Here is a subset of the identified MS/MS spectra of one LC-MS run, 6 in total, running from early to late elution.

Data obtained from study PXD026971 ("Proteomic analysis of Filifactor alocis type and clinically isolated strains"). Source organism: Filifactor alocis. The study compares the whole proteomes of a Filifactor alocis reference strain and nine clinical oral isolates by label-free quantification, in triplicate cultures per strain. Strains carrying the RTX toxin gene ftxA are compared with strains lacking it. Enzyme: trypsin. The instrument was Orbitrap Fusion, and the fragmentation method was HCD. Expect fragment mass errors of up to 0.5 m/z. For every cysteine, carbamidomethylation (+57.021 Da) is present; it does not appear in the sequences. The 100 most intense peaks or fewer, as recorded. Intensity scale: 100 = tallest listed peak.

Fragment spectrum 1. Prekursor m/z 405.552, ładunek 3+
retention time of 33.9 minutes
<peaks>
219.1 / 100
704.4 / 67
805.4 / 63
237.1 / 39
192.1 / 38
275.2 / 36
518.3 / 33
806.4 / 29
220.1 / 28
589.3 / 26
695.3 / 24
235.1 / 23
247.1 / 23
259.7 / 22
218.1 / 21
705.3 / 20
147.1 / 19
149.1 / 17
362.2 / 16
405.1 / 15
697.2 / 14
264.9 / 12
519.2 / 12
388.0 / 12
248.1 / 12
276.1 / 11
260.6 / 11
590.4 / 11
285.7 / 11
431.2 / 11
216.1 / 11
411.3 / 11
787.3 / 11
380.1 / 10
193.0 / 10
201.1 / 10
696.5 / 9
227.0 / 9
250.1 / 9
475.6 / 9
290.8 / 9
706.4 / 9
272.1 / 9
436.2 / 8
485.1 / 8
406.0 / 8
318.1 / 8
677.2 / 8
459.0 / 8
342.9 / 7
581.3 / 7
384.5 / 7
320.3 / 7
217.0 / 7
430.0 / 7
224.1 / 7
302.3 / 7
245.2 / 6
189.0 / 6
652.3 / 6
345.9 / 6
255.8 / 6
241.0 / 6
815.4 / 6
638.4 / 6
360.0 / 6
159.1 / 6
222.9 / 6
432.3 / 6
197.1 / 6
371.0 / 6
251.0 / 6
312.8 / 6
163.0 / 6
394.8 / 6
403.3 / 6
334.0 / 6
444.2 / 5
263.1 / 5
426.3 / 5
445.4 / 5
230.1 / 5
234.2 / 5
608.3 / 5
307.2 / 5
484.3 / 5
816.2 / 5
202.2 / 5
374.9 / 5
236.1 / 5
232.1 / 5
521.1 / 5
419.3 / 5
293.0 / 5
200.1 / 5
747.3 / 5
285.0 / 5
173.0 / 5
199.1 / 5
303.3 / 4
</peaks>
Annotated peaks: {"147.1": "y1 +K", "275.2": "y2 +K", "431.2": "y4 +GV", "216.1": "y4^2", "518.3": "y5 +S", "259.7": "y5^2", "589.3": "y6 +A", "704.4": "y7 +D", "805.4": "y8 +T", "403.3": "y8^2", "247.1": "b2 +FV", "697.2": "b6", "219.1": "a2", "519.2": "y5 iso1", "590.4": "y6 iso1", "705.3": "y7 iso1", "806.4": "y8 iso1"}
Sequence: FVYTDASGVKK (confidence 99%)

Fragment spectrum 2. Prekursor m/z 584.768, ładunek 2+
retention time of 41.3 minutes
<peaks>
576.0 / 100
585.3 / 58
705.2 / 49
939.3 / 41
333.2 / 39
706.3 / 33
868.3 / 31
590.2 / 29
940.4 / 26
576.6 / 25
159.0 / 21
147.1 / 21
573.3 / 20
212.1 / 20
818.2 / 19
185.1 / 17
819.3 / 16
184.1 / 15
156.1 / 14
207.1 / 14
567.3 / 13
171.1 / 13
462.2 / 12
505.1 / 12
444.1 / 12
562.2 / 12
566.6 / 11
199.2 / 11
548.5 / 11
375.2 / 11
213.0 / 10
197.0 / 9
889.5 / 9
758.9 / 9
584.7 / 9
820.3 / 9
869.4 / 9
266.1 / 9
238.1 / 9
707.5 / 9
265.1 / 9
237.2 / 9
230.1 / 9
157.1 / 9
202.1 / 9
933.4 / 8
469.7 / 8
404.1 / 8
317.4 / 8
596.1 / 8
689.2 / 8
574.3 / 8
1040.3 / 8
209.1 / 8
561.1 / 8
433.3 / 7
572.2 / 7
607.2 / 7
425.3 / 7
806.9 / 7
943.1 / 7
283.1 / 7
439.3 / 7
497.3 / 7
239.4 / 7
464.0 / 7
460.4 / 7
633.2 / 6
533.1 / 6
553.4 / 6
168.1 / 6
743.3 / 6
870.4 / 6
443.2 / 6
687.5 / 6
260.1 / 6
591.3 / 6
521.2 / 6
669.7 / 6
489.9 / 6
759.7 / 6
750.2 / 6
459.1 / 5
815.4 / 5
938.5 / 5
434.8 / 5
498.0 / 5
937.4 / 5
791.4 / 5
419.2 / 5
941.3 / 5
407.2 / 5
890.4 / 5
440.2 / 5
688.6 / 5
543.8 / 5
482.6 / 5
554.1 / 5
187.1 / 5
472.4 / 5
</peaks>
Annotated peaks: {"147.1": "y1 +K", "333.2": "y2 +W", "462.2": "y3 +E", "590.2": "y4 +Q", "705.2": "y5 +D", "868.3": "y6 +Y", "939.3": "y7 +A", "1040.3": "y8 +T", "230.1": "b2 +QT", "444.1": "y3-18", "572.2": "y4-18", "212.1": "b2-18", "283.1": "b3-18", "561.1": "b5-18", "562.2": "b5-17", "689.2": "b6-18", "818.2": "b7-18", "202.1": "a2", "576.0": "prec-18^2", "159.0": "imm. W", "591.3": "y4 iso1", "869.4": "y6 iso1", "940.4": "y7 iso1"}
Sequence: QTAYDQEWK (confidence 99%)

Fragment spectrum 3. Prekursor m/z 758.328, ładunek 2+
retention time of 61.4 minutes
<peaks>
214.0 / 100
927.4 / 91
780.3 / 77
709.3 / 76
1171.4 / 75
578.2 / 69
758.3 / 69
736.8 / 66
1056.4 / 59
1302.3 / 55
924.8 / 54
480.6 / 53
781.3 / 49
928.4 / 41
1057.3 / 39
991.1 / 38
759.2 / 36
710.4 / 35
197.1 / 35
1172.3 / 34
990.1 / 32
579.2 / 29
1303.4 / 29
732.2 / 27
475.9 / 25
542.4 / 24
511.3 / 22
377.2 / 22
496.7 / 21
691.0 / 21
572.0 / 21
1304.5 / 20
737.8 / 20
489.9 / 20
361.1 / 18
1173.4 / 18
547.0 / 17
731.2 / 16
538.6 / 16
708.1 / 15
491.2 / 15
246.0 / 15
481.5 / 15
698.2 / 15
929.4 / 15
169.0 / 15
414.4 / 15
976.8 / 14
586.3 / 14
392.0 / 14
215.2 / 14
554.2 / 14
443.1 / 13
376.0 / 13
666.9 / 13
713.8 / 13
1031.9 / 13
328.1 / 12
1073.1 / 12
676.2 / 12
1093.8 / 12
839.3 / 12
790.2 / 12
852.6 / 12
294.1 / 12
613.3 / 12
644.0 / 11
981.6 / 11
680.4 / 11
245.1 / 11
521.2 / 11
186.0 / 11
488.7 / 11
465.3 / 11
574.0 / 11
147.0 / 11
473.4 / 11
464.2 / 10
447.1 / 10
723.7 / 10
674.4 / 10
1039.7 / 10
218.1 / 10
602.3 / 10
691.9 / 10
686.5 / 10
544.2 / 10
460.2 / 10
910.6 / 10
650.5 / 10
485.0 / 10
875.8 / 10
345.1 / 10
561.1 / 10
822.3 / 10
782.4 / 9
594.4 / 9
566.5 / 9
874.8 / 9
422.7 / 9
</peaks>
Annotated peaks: {"147.0": "y1 +K", "377.2": "y3 +TE", "521.2": "y5 +GS", "578.2": "y6 +G", "709.3": "y7 +M", "780.3": "y8 +A", "927.4": "y9 +F", "1056.4": "y10 +E", "1171.4": "y11 +D", "586.3": "y11^2", "1302.3": "y12 +M", "214.0": "b2 +VN", "345.1": "b3 +M", "460.2": "b4 +D", "447.1": "y4-17", "197.1": "b2-17", "328.1": "b3-17", "443.1": "b4-17", "790.2": "b7-17", "186.0": "a2", "561.1": "a5", "464.2": "y4 or y9^2", "579.2": "y6 iso1", "710.4": "y7 iso1", "781.3": "y8 iso1", "928.4": "y9 iso1", "1057.3": "y10 iso1", "1172.3": "y11 iso1", "1303.4": "y12 iso1"}
Sequence: VNMDEFAMGGSTEK (confidence 99%)

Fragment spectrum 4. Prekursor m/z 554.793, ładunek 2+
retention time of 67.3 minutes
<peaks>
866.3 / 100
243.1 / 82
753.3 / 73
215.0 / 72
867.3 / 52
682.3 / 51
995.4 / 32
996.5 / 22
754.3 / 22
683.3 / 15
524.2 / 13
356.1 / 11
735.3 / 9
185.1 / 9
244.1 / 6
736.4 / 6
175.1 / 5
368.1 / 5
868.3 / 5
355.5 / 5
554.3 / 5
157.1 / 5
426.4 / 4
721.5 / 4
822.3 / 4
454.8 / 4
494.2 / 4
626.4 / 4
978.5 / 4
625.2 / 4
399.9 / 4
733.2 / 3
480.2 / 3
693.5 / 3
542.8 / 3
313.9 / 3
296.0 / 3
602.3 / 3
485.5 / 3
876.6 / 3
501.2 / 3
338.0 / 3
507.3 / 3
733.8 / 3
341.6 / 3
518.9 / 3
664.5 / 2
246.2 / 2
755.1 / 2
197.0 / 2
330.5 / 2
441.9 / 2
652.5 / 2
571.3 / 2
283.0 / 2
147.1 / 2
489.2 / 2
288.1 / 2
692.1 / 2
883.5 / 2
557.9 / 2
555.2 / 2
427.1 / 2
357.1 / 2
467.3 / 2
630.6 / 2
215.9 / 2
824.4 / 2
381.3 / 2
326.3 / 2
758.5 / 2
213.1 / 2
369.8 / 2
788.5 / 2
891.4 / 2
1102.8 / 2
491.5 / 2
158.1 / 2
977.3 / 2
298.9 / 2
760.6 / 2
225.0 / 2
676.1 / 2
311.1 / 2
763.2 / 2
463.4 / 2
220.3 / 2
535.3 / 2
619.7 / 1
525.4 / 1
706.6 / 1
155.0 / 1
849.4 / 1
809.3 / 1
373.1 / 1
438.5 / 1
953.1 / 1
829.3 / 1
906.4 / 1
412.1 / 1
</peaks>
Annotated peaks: {"175.1": "y1 +R", "524.2": "y3 +WY", "625.2": "y4 +T", "682.3": "y5 +G", "341.6": "y5^2", "753.3": "y6 +A", "866.3": "y7 +L", "995.4": "y8 +E", "243.1": "b2 +IE", "356.1": "b3 +L", "157.1": "y1-18", "735.3": "y6-18", "978.5": "y8-17", "215.0": "a2", "357.1": "b3 iso1", "525.4": "y3 iso1", "683.3": "y5 iso1", "754.3": "y6 iso1", "867.3": "y7 iso1", "996.5": "y8 iso1"}
Sequence: IELAGTWYR (confidence 99%)

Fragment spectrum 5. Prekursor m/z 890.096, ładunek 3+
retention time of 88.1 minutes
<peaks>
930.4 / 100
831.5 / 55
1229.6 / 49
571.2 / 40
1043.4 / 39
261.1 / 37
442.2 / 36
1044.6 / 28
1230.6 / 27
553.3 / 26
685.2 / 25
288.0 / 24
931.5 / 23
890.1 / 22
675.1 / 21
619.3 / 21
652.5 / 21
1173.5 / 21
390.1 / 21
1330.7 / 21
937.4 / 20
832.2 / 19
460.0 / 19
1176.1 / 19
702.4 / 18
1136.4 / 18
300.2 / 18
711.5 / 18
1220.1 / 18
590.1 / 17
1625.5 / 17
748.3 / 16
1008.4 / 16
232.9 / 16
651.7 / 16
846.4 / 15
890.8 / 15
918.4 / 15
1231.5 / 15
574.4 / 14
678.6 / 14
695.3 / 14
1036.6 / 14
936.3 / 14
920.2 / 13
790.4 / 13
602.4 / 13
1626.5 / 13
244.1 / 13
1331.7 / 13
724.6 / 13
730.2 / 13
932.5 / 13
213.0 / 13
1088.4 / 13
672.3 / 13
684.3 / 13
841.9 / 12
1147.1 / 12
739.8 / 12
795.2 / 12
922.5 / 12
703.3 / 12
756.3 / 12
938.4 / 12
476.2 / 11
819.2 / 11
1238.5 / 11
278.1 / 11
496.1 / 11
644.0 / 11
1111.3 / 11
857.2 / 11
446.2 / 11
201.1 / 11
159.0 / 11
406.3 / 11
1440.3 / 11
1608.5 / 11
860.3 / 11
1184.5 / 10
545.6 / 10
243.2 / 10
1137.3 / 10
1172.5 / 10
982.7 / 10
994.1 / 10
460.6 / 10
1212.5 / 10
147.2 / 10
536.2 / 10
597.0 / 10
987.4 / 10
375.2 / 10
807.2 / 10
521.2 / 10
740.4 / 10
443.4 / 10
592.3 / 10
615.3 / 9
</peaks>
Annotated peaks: {"147.2": "y1 +K", "244.1": "y2 +P", "442.2": "y4 +PT", "571.2": "y5 +E", "684.3": "y6 +I", "930.4": "y8 +VF", "1043.4": "y9 +I", "1172.5": "y10 +E", "1229.6": "y11 +G", "615.3": "y11^2", "1330.7": "y12 +T", "261.1": "b2 +M(ox)L", "390.1": "b3 +E", "521.2": "b4 +M", "592.3": "b5 +A", "807.2": "b7 +NT", "936.3": "b8 +E", "1136.4": "b10 +AE", "1625.5": "b15", "553.3": "y5-18", "1212.5": "y11-17", "739.8": "b14-18^2", "831.5": "y7 or y15^2", "443.4": "y4 iso1", "1044.6": "y9 iso1", "1137.3": "b10 iso1", "1230.6": "y11 iso1", "1331.7": "y12 iso1", "1626.5": "b15 iso1"}
Sequence: M(ox)LEMANTEAETTTGEIVFIEPTPK (confidence 99%)

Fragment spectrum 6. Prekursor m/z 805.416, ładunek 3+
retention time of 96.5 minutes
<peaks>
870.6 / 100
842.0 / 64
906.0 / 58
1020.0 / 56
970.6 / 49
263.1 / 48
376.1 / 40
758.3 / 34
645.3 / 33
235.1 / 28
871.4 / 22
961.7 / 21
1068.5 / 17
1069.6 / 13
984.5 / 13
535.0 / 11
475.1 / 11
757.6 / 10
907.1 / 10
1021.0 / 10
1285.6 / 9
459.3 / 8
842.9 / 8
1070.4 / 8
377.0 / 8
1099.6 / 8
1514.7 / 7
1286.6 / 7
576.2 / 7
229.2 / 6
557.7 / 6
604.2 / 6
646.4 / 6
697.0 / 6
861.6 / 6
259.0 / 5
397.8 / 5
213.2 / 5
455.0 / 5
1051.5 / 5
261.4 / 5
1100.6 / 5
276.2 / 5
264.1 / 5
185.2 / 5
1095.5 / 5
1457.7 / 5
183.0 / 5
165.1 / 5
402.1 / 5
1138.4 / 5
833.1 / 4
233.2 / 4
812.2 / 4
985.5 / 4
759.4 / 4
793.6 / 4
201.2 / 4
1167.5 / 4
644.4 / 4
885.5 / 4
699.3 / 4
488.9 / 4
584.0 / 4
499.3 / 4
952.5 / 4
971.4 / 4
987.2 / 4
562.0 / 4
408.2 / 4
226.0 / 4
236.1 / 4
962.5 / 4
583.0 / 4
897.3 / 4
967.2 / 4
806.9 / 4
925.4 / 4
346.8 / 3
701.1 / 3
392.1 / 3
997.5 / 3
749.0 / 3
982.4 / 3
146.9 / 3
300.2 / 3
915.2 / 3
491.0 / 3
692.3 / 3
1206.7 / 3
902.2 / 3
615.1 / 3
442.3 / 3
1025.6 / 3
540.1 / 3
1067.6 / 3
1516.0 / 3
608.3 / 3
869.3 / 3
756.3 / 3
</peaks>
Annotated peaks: {"402.1": "y3 +RVK", "459.3": "y4 +G", "645.3": "y6 +GE", "758.3": "y7 +I", "871.4": "y8 +L", "984.5": "y9 +L", "1099.6": "y10 +D", "1285.6": "y11 +W", "1457.7": "y13 +GD", "1514.7": "y14 +G", "757.6": "y14^2", "842.0": "y16^2 +PA", "870.6": "y17^2 +G", "906.0": "y18^2 +A", "970.6": "y19^2 +E", "1020.0": "y20^2 +V", "263.1": "b2 +DF", "376.1": "b3 +I", "475.1": "b4 +V", "604.2": "b5 +E", "885.5": "b17^2", "961.7": "y19-18^2", "235.1": "a2", "377.0": "b3 iso1", "646.4": "y6 iso1", "759.4": "y7 iso1", "985.5": "y9 iso1", "1100.6": "y10 iso1", "1286.6": "y11 iso1"}
Sequence: DFIVEAGPAGGDWDLLIGEGRVK (confidence 99%)